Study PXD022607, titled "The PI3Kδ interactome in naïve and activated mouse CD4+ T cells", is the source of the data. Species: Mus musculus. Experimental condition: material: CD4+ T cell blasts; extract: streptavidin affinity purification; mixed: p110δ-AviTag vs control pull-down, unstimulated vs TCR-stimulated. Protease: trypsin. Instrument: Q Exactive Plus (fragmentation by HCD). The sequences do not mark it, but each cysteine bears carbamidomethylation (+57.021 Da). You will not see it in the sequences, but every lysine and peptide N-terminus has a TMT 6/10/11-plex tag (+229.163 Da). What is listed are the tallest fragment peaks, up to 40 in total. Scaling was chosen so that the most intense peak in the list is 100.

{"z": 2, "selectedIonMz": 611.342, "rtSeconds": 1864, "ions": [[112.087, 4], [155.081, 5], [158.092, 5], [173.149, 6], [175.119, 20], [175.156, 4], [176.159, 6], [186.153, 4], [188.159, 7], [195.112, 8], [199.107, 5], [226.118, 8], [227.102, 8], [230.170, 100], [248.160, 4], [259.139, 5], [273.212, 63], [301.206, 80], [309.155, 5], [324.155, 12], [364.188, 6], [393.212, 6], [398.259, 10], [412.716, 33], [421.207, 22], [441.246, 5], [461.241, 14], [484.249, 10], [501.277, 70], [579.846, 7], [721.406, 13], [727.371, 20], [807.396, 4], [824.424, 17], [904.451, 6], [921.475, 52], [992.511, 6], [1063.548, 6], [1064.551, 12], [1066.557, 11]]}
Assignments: 175.119 y1, 501.277 y5, 727.371 y7, 364.188 y7++, 824.424 y8, 412.716 y8++, 921.475 y9, 461.241 y9++, 301.206 b1, 398.259 b2, 721.406 b5, 158.092 y1-NH3, 259.139 y2-NH3, 484.249 y5-NH3, 807.396 y8-NH3, 904.451 y9-NH3, 273.212 a1, 155.081 PG internal, 195.112 PP internal, 199.107 PE-CO internal, 226.118 PGA internal, 227.102 PE internal, 324.155 PPE internal, 421.207 PPPE internal, 112.087 imm(R-NH3), 230.170 intact tag
Match: APPPEPGATR (confidence 99%)
Calculated monoisotopic mass: 1220.6716 Da | Backbone bonds with an ion: 5 of 9 | Organism: Mus musculus | Neutral mass: 1220.669 Da